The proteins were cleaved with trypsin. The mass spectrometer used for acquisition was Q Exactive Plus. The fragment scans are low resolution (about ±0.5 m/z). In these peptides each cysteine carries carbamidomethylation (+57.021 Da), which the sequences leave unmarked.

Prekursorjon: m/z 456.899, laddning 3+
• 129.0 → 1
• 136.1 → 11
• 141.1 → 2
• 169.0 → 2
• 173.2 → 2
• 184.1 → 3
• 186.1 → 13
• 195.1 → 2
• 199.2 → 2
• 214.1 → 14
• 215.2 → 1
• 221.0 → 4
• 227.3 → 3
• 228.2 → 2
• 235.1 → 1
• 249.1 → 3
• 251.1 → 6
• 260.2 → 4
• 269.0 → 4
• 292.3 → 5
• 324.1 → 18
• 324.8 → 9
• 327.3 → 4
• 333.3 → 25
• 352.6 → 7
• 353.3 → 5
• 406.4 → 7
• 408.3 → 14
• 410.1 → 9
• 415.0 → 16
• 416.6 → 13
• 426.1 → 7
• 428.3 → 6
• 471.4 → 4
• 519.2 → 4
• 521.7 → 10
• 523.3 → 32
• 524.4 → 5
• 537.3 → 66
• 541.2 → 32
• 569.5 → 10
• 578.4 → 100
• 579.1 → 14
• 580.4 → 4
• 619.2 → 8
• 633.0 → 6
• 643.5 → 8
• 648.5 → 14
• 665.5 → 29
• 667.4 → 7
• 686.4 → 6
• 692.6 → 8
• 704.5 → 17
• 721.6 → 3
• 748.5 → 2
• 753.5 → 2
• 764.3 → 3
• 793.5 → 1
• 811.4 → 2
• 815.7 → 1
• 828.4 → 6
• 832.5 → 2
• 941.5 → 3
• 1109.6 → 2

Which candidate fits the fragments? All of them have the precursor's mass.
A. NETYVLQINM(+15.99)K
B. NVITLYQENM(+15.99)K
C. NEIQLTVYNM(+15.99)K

Final answer: B, NVITLYQENM(+15.99)K. How many b and y ions does each candidate match? 3 for A, 17 for B and 1 for C.

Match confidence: almost certain, 99%
Peak annotations:
y9++: 578.4
y4: 537.3
b5: 541.2
b5-H2O: 523.3
y5: 665.5
y5++: 333.3
b6: 704.5
y6++: 415.0
y3: 408.3
b2: 214.1
a2: 186.1
b7++: 416.6
imm Y: 136.1
y8++: 521.7
y9-H2O++: 569.5
b4: 428.3
b6-H2O: 686.4
y6: 828.4
y4-H2O: 519.2
y7++: 471.4
b3: 327.3
y7: 941.5
b7: 832.5